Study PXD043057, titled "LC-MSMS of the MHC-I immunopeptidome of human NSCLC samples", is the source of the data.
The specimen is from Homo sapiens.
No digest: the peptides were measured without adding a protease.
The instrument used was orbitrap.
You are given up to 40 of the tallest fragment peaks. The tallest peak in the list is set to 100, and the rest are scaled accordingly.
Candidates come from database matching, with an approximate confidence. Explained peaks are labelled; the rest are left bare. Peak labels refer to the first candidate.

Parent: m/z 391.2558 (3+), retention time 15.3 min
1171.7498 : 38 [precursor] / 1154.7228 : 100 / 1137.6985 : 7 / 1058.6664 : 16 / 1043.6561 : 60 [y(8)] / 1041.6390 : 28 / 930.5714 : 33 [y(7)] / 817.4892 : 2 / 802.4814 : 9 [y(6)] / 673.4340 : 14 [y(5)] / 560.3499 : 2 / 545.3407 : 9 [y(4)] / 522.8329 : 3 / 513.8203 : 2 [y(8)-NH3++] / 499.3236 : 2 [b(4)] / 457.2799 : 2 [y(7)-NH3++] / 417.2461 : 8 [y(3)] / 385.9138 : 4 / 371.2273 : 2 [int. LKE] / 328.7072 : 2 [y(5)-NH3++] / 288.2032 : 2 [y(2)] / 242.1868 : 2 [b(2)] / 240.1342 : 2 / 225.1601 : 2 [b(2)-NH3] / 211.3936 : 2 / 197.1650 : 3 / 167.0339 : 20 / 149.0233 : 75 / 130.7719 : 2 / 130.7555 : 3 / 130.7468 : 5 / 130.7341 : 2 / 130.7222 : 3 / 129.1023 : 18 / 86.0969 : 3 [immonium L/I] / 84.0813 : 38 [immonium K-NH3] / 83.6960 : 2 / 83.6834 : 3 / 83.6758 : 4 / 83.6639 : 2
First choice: KLKEKKERL 0.99
Elemental formula: C52H98N16O14 | Monoisotopic mass: 1170.7448 Da | Precursor mass error: +0.6 ppm | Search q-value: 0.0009 | Protein: Structural maintenance of chromosomes protein 1A (SMC1A, Q14683) | Residues: 673-681 | Organism: Homo sapiens | Observed mass: 1170.746 Da | Residues whose order the peaks leave open: R8-L9